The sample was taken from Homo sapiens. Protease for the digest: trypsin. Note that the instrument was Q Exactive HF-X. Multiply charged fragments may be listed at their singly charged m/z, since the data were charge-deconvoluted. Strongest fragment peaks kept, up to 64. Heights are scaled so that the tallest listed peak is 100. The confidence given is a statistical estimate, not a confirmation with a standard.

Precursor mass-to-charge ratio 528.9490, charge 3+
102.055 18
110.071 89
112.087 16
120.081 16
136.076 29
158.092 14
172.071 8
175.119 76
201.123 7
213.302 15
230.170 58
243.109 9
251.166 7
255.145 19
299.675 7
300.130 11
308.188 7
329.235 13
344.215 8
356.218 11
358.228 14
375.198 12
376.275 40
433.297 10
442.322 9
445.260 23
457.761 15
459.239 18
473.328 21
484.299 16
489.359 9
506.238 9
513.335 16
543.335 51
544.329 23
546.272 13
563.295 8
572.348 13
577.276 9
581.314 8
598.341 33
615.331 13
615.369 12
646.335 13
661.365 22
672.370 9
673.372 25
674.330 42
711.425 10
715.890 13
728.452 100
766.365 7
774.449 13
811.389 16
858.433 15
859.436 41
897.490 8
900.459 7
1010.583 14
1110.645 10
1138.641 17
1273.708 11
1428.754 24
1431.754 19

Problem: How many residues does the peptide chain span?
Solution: Residue count: 11.

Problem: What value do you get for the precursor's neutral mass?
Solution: 1583.825 Da, obtained as 3 × (m/z − 1.00728).

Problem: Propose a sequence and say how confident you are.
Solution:
#1 [+229.1629]-NDSQHLFIEPR	99%

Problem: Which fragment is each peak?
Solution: imm. E at 102.055; imm. H at 110.071; imm. R-17 at 112.087; imm. F at 120.081; y1-17 at 158.092; y1 at 175.119; intact tag at 230.170; y2-17 at 255.145; b1 at 344.215; b2 at 459.239; b3 at 546.272; a4 at 646.335; y5 at 661.365; b4 at 674.330; y6 at 774.449; b5 at 811.389

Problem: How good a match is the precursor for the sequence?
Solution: Calculation gives m/z 528.9492, hence an error of -0.5 ppm.

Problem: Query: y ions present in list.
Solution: y1, y5 and y6.

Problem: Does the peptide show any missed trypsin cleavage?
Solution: Missed cleavages: none.